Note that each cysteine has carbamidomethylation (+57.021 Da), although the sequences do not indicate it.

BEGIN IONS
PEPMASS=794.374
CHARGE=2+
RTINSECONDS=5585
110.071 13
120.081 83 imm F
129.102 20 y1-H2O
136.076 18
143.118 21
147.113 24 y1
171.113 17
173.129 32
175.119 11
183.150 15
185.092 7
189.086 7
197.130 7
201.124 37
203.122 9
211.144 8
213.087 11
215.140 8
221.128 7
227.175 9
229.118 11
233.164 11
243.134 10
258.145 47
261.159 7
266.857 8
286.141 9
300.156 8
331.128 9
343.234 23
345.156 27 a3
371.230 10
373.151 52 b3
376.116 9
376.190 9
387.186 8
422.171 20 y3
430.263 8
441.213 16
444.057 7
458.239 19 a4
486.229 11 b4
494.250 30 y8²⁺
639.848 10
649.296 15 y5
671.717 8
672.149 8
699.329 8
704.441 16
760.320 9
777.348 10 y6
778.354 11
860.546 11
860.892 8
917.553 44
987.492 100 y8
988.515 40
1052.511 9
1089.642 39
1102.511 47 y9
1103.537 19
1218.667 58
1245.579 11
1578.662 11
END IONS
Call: [Gln->pyro-Glu]-QNFIDPLQNLCDK, probability 99%
PTMs: cyclisation to pyroglutamate on the N-terminus; Calculated monoisotopic mass: 1586.7399 Da; Matched intensity: 37%; Backbone bonds with an ion: 7 of 12; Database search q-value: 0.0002; Protein: Endophilin-A2 (Sh3gl1, Q62419); Protein positions: 137-149; Neutral mass: 1586.733 Da

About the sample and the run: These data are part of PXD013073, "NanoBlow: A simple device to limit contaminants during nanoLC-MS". The material is from Mus musculus. Digestion protease: trypsin. Acquisition: HCD on Q Exactive.